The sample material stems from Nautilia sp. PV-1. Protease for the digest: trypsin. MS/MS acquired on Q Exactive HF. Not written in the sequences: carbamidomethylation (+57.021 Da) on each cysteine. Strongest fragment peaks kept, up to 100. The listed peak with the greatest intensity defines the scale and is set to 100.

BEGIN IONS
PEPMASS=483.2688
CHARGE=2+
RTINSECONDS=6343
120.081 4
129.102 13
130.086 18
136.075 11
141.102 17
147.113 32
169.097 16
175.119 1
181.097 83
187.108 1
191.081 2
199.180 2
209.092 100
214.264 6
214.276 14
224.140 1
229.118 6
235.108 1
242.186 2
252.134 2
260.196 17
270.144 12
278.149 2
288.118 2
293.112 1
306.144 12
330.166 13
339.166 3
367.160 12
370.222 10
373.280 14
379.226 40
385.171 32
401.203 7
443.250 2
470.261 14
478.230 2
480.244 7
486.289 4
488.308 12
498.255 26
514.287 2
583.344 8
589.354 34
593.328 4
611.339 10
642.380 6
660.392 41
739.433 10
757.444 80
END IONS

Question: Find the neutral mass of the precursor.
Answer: Applying (m/z − 1.00728) × 2 yields 964.523 Da.

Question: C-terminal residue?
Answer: That is lysine (K).

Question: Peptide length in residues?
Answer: Residue count: 9.

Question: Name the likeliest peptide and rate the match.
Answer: [-17.0265]-QPPATDLLK 99%

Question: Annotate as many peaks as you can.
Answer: 129.10 [y1-H2O], 130.09 [y1-NH3], 141.10 [internal-PA-CO], 147.11 [y1], 169.10 [internal-PA], 181.10 [a2], 191.08 [b2-H2O], 209.09 [b2], 229.12 [internal-DL], 242.19 [y2-H2O], 252.13 [internal-PAT-H2O], 260.20 [y2], 270.14 [internal-PAT], 278.15 [a3], 288.12 [internal-ATD], 306.14 [b3], 330.17 [internal-TDL], 370.22 [y7-H2O++], 373.28 [y3], 379.23 [y7++], 385.17 [internal-PATD], 401.20 [internal-ATDL], 443.25 [internal-TDLL], 478.23 [b5], 488.31 [y4], 498.26 [internal-PATDL], 589.35 [y5], 611.34 [internal-PATDLL], 642.38 [y6-H2O], 660.39 [y6], 739.43 [y7-H2O], 757.44 [y7]

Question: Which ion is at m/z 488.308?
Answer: The ion y4 accounts for m/z 488.308: the last 4 residues (DLLK), charge 1+.

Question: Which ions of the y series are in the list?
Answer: y1, y2, y3, y4, y5, y6 and y7.

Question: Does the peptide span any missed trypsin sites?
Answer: None were missed.

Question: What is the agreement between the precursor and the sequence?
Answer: Error +0.1 ppm vs. calculated m/z 483.2688.